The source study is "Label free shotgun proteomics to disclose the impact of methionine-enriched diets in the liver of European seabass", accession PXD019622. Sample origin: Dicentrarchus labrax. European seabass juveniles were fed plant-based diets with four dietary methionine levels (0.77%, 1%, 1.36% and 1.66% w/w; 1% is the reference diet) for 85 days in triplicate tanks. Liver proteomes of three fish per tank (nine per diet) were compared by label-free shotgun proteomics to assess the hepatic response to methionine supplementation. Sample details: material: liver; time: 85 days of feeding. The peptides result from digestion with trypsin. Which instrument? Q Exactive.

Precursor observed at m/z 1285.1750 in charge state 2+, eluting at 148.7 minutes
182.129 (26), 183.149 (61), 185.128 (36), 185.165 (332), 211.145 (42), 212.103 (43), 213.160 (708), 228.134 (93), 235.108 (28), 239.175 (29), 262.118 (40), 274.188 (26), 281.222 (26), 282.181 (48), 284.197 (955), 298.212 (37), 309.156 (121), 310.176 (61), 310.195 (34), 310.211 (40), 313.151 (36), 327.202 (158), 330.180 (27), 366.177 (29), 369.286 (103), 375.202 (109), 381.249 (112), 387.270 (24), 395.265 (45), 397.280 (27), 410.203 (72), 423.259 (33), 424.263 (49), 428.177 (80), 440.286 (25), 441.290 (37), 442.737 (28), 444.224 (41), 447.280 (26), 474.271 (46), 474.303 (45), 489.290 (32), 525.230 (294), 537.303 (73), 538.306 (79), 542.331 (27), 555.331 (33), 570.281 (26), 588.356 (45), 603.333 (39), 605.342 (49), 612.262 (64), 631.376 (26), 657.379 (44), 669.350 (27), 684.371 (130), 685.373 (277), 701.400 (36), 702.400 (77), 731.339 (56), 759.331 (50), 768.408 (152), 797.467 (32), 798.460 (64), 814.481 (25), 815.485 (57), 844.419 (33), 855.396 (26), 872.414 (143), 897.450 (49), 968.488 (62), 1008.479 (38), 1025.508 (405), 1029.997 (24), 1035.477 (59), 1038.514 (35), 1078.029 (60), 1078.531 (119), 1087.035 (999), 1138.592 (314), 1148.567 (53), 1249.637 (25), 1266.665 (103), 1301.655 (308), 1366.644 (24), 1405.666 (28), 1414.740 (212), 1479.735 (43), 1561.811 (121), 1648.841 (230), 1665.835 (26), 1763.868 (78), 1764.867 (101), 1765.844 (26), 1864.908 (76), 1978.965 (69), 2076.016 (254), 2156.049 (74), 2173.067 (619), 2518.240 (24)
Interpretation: LVALPPNTDSFLYLGAEYMSIVR, probability 99%
Modified residues: none
Molecular formula: C119H185N27O34S
Error: +2.2 ppm
Explained intensity: 73%
Cleavages seen: 20 of 22
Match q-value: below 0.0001
Order not shown by the fragments: L1-V2, V22-R23
Labelled peaks:
183.149 int(LP-28)
185.128 int(AL)
185.165 a2
211.145 int(LP)
212.103 int(PN)
213.160 b2
235.108 int(SF)
274.188 y2
282.181 int(ALP)
284.197 b3
309.156 int(PPN)
313.151 int(PNT)
369.286 a4
381.249 int(VALP)
387.270 y3
397.280 b4
410.203 int(PPNT)
428.177 int(PNTD)
474.303 y4
525.230 int(PPNTD)
537.303 int(FLYL)
605.342 y5
612.262 int(PPNTDS)
768.408 y6
897.450 y7
968.488 y8
1008.479 y9-17
1025.508 y9
1029.997 y18-17^2
1038.514 y18^2
1078.029 y19-18^2
1078.531 y19-17^2
1087.035 y19^2
1138.592 y10
1301.655 y11
1414.740 y12
1561.811 y13
1648.841 y14
1763.868 y15
1764.867 y15 isotope
1864.908 y16
1978.965 y17
2076.016 y18
2156.049 y19-17
2173.067 y19